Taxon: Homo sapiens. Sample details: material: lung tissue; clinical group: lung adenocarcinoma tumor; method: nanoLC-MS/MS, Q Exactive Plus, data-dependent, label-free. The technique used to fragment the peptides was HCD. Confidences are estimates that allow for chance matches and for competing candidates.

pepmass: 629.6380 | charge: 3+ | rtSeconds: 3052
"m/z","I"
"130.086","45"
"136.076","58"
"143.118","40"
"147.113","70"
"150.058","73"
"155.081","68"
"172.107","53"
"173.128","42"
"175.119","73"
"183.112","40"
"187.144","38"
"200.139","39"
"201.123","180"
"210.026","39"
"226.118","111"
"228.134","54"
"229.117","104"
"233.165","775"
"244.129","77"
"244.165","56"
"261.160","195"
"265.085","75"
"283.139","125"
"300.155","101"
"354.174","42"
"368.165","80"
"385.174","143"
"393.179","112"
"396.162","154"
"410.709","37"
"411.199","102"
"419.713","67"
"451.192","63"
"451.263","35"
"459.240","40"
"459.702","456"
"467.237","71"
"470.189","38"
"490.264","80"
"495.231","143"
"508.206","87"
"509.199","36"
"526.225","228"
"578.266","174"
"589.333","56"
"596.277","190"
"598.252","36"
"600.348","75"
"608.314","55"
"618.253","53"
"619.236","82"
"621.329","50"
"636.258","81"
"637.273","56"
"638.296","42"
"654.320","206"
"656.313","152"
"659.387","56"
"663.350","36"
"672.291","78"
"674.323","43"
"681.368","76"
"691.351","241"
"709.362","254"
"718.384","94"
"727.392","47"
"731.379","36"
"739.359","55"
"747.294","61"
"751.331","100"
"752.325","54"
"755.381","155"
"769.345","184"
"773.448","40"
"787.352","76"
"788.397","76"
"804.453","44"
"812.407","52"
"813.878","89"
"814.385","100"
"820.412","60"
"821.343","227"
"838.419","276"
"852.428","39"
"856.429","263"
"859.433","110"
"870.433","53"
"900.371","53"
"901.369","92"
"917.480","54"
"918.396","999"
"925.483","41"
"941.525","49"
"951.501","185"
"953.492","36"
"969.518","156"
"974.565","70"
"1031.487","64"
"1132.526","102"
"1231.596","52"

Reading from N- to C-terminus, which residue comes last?
Methionine, i.e. M.

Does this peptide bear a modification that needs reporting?
The answer is no.

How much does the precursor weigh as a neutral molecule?
Mass (neutral) 1885.892 Da, computed as (m/z − 1.00728) × 3.

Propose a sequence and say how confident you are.
FLSNGHVTIPGQQDKDM
Confidence in the match: 99%
Alternative assignments: none close

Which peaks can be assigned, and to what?
150.058 y1, 155.081 int PG, 173.128 int LS-CO, 183.112 int LS-H2O, 201.123 int LS, 233.165 a2, 244.129 int DK, 261.160 b2, 265.085 y2, 283.139 int PGQ, 393.179 y3, 396.162 int SNGH, 411.199 int PGQQ, 419.713 b8-H2O^2, 451.192 y8-NH3^2, 451.263 int HVTI, 459.702 y8^2, 508.206 y4, 526.225 int PGQQD, 618.253 y5-H2O, 619.236 y5-NH3, 636.258 y5, 654.320 int PGQQDK, 656.313 b6, 727.392 a7, 739.359 b14-NH3^2, 747.294 y6-NH3, 755.381 b7, 813.878 y15^2, 814.385 y15^2 isotope, 821.343 y7, 838.419 b8-H2O, 856.429 b8, 901.369 y8-NH3, 918.396 y8, 941.525 a9, 951.501 b9-H2O, 969.518 b9, 1031.487 y9, 1132.526 y10, 1231.596 y11

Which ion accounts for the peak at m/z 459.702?
m/z 459.702 = y8^2; the last 8 residues (PGQQDKDM), charge 2+.

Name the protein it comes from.
Myosin-9 (MYH9, P35579), residues 302 to 318.

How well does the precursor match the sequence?
Compared with the calculated m/z (629.6404), the error amounts to -3.7 ppm.

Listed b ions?
b2, b6, b7, b8 and b9.